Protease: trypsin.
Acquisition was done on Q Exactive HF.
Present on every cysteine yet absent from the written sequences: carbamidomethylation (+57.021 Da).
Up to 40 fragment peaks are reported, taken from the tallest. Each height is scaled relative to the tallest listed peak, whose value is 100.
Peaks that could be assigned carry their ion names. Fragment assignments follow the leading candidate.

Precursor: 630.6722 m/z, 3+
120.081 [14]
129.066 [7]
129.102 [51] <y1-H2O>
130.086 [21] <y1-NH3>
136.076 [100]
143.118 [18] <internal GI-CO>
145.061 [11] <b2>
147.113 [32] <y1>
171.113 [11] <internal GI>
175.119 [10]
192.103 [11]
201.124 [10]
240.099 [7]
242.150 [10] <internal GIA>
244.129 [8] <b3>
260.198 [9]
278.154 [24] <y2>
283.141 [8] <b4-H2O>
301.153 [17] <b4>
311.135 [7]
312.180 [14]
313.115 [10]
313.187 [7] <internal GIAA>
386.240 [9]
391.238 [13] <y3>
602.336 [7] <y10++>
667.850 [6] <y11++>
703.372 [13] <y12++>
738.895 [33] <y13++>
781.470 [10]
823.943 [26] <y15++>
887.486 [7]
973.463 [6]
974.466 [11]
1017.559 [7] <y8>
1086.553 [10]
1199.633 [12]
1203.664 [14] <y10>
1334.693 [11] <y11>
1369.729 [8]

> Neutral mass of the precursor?
Take the m/z, subtract 1.00728, multiply what remains by 3, and you get 1888.995 Da.

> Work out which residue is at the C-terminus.
The residue is lysine (K).

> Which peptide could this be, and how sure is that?
SGVGIAAMSVMRPELIMK (confident)

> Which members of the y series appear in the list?
y1, y2, y3, y8, y10, y11, y12, y13 and y15.

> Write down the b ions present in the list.
b2, b3 and b4.

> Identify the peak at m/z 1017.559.
The signal at m/z 1017.559 corresponds to y8, namely the last 8 residues (MRPELIMK), charge 1+.